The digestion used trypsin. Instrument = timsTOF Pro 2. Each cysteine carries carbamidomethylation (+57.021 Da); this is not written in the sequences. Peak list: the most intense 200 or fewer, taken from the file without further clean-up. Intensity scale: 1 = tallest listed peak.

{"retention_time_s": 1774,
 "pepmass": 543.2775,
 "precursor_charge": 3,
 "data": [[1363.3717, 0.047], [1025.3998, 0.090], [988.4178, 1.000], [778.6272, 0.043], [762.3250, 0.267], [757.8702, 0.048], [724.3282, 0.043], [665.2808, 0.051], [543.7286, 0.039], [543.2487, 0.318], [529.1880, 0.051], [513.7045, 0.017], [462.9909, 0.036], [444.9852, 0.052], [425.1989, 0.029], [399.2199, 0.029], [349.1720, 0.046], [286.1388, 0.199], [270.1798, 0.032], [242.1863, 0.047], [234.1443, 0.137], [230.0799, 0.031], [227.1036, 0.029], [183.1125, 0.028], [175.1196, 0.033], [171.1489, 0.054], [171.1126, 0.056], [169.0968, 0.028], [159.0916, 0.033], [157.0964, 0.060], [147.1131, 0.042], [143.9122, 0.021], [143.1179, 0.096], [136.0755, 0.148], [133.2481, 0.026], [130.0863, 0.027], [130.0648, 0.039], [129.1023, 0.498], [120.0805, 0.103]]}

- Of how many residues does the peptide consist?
  The peptide has 15 residues.

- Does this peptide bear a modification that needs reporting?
  Nope.

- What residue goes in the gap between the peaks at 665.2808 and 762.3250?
  Gap of 97.0442 observed, consistent with residue mass 97.0528 for proline (P).

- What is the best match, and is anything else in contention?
  #1 LGVEIKPEPSNDDSK [very high, 99%]

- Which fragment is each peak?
  129.1023 [y1-H2O] | 130.0863 [y1-NH3] | 143.1179 [a2] | 147.1131 [y1] | 157.0964 [int GV] | 171.1126 [b2] | 227.1036 [int PE] | 234.1443 [y2] | 242.1863 [a3] | 270.1798 [b3] | 286.1388 [int GVE] | 349.1720 [y3] | 399.2199 [b4] | 529.1880 [int PSNDD] | 665.2808 [y6] | 757.8702 [y14 2+] | 762.3250 [y7] | 988.4178 [y9]

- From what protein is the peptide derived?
  Thioredoxin domain-containing protein (GSPATT00002338001, A0DGP2), residues 139 to 153.

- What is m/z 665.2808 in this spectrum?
  The ion at m/z 665.2808 is y6, corresponding to the last 6 residues (SNDDSK), charge 1+.

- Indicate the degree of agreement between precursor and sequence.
  The deviation from the calculated m/z of 543.2773 is +0.4 ppm.